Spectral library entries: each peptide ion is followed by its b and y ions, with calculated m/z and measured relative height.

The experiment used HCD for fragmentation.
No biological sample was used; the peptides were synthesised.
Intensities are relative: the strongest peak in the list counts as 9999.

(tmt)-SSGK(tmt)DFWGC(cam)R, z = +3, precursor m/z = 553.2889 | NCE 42
#1 467.274 : 9999 [b(5) 2+]
#2 725.319 : 4899 [y(5)]
#3 175.119 : 3501 [y(1)]
#4 540.808 : 2700 [b(6) 2+]
#5 662.359 : 1200 [b(8) 2+]
#6 317.202 : 1100 [b(1)]
#7 392.171 : 1100 [y(3)]
#8 742.374 : 1100 [b(9) 2+]
#9 578.250 : 1000 [y(4)]
#10 633.848 : 700 [b(7) 2+]
#11 409.760 : 600 [b(4) 2+]
#12 671.332 : 600 [y(9) 2+]
#13 335.150 : 500 [y(2)]
#14 404.234 : 400 [b(2)]
#15 461.256 : 400 [b(3)]
#16 840.346 : 400 [y(6)]
#17 627.816 : 300 [y(8) 2+]

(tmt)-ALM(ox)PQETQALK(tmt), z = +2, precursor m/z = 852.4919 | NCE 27
#1 561.327 : 9999 [b(3)]
#2 376.276 : 6401 [y(1)]
#3 1143.657 : 6401 [y(8)]
#4 414.291 : 6298 [b(2)]
#5 301.207 : 4399 [b(1)]
#6 789.503 : 2199 [y(5)]
#7 489.360 : 2099 [y(2)]
#8 560.397 : 1899 [y(3)]
#9 572.332 : 1500 [y(8) 2+]
#10 688.456 : 1000 [y(4)]
#11 915.481 : 1000 [b(6)]
#12 918.546 : 900 [y(6)]
#13 1290.693 : 800 [y(9)]
#14 1328.708 : 800 [b(10)]
#15 786.438 : 700 [b(5)]
#16 645.850 : 600 [y(9) 2+]
#17 1215.624 : 500 [b(9)]
#18 1403.777 : 500 [y(10)]
#19 1016.528 : 300 [b(7)]
#20 702.392 : 200 [y(10) 2+]
#21 1046.604 : 200 [y(7)]

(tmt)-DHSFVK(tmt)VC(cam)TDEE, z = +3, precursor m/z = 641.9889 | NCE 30
#1 586.845 : 9999 [b(6) 2+]
#2 636.379 : 6201 [b(7) 2+]
#3 716.395 : 2600 [b(8) 2+]
#4 824.432 : 2500 [b(10) 2+]
#5 285.148 : 2099 [b(3) 2+]
#6 358.682 : 2099 [b(4) 2+]
#7 148.060 : 1700 [y(1)]
#8 482.256 : 1500 [b(2)]
#9 345.197 : 1400 [b(1)]
#10 569.288 : 1100 [b(3)]
#11 241.632 : 900 [b(2) 2+]
#12 408.216 : 900 [b(5) 2+]
#13 888.953 : 900 [b(11) 2+]
#14 277.103 : 700 [y(2)]
#15 493.178 : 600 [y(4)]
#16 653.208 : 600 [y(5)]
#17 766.918 : 600 [b(9) 2+]
#18 1109.535 : 600 [y(7)]
#19 815.425 : 500 [b(5)]
#20 392.130 : 400 [y(3)]
#21 1208.603 : 300 [y(8)]
#22 752.277 : 200 [y(6)]

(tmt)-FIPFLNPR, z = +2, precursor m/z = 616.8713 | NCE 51
#1 377.239 : 9999 [b(1)]
#2 490.323 : 7299 [b(2)]
#3 175.119 : 2900 [y(1)]
#4 272.172 : 2900 [y(2)]
#5 734.444 : 700 [b(4)]
#6 743.420 : 700 [y(6)]
#7 386.215 : 400 [y(3)]
#8 587.375 : 400 [b(3)]
#9 499.299 : 300 [y(4)]
#10 646.367 : 300 [y(5)]

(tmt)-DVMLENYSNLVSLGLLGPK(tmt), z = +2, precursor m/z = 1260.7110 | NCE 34
#1 530.350 : 9999 [y(3)]
#2 473.328 : 5600 [y(2)]
#3 813.540 : 4199 [y(6)]
#4 1013.656 : 3798 [y(8)]
#5 575.306 : 3701 [b(3)]
#6 643.434 : 3701 [y(4)]
#7 817.433 : 3300 [b(5)]
#8 688.390 : 2800 [b(4)]
#9 444.266 : 2500 [b(2)]
#10 345.197 : 2300 [b(1)]
#11 931.476 : 2099 [b(6)]
#12 1094.539 : 1600 [b(7)]
#13 926.624 : 1300 [y(7)]
#14 1507.766 : 1300 [b(11)]
#15 376.276 : 1200 [y(1)]
#16 1112.724 : 1200 [y(9)]
#17 1408.698 : 1200 [b(10)]
#18 756.518 : 1000 [y(5)]
#19 1295.614 : 1000 [b(9)]
#20 1181.571 : 900 [b(8)]
#21 1426.883 : 800 [y(12)]
#22 1225.808 : 500 [y(10)]
#23 1339.851 : 400 [y(11)]
#24 1703.989 : 400 [y(14)]
#25 1594.798 : 300 [b(12)]
#26 1589.946 : 200 [y(13)]
#27 1707.882 : 200 [b(13)]
#28 1764.904 : 200 [b(14)]
#29 1991.072 : 200 [b(16)]
#30 1877.988 : 100 [b(15)]

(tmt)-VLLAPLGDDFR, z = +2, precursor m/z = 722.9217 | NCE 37
#1 322.187 : 9999 [y(2)]
#2 626.444 : 4399 [b(4)]
#3 555.407 : 3798 [b(3)]
#4 329.239 : 3501 [b(1)]
#5 442.323 : 3401 [b(2)]
#6 1116.605 : 1999 [y(10)]
#7 819.400 : 1800 [y(7)]
#8 437.214 : 1700 [y(3)]
#9 175.119 : 1300 [y(1)]
#10 890.437 : 1300 [y(8)]
#11 1123.656 : 1300 [b(9)]
#12 1003.521 : 1200 [y(9)]
#13 1008.629 : 400 [b(8)]
#14 836.581 : 300 [b(6)]
#15 609.263 : 200 [y(5)]

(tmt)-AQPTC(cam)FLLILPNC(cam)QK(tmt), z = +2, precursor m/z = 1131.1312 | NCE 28
#1 875.461 : 9999 [y(5)]
#2 988.545 : 5097 [y(6)]
#3 429.266 : 4899 [b(2)]
#4 1273.718 : 2900 [b(9)]
#5 1386.802 : 2800 [b(10)]
#6 1160.634 : 1999 [b(8)]
#7 1047.549 : 1899 [b(7)]
#8 1101.629 : 1700 [y(7)]
#9 376.276 : 1500 [y(1)]
#10 301.207 : 1200 [b(1)]
#11 1214.713 : 1000 [y(8)]
#12 664.365 : 800 [y(3)]
#13 934.465 : 800 [b(6)]
#14 504.334 : 500 [y(2)]
#15 787.397 : 500 [b(5)]
#16 627.366 : 400 [b(4)]
#17 917.002 : 400 [y(13) 2+]
#18 981.031 : 400 [y(14) 2+]
#19 1327.797 : 400 [y(9)]
#20 1832.996 : 400 [y(13)]
#21 1474.865 : 200 [y(10)]